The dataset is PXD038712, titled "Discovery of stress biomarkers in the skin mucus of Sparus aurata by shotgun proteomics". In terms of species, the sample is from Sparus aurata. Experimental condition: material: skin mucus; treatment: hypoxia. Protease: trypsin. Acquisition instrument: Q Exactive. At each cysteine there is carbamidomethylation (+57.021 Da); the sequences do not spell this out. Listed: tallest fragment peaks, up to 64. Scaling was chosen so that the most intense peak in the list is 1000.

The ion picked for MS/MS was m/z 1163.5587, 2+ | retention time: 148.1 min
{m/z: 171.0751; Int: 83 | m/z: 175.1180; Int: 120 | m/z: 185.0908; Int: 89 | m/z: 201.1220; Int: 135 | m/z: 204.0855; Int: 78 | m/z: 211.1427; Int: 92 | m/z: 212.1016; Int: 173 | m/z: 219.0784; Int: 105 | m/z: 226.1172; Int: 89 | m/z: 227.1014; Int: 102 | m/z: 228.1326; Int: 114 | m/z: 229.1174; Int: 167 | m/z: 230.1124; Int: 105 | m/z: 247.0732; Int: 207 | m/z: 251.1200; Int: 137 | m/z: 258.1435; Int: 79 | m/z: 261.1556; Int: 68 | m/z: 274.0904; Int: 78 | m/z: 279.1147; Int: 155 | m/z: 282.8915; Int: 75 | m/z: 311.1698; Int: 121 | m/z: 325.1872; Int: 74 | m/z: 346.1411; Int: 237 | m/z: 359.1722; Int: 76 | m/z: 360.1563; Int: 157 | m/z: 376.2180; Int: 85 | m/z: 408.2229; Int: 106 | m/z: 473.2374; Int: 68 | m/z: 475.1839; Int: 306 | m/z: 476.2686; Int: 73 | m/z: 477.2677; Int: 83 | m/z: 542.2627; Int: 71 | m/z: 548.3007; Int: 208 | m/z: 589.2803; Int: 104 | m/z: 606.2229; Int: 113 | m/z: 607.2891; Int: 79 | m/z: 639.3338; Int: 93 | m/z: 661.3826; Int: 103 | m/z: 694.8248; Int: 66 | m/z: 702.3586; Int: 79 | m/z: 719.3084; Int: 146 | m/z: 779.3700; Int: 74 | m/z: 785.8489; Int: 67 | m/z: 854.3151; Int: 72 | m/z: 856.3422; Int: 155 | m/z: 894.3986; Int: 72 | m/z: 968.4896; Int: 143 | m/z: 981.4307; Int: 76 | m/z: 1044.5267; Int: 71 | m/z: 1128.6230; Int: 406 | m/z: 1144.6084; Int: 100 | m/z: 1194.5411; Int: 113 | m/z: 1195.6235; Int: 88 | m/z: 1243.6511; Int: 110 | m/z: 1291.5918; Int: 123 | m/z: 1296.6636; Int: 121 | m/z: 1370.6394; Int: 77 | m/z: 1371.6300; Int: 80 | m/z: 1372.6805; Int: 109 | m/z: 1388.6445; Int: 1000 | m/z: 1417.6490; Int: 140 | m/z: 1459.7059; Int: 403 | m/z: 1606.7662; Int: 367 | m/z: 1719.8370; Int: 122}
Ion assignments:
779.3700,y6
894.3986,y7
981.4307,y8
1194.5411,y10
1291.5918,y11
1388.6445,y12
694.8248,y12++
1719.8370,y15
279.1147,b2
607.2891,b5
1370.6394,y12-H2O
1371.6300,y12-NH3
589.2803,b5-H2O
702.3586,b6-H2O
251.1200,a2
311.1698,PNV internal
359.1722,MVQ internal
408.2229,PPNV internal
Peptide call: FMVQTIFAPPNVSDMDSLWK
Estimated confidence: fairly confident, 90%
Modifications: none
Intensity explained: 30%
Bonds covered: 8 of 19
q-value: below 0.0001
Measured neutral mass: 2325.103 Da
Stretches of unproven order: F1-M2, V3-T5, I6-A8, N11-V12, M15-K20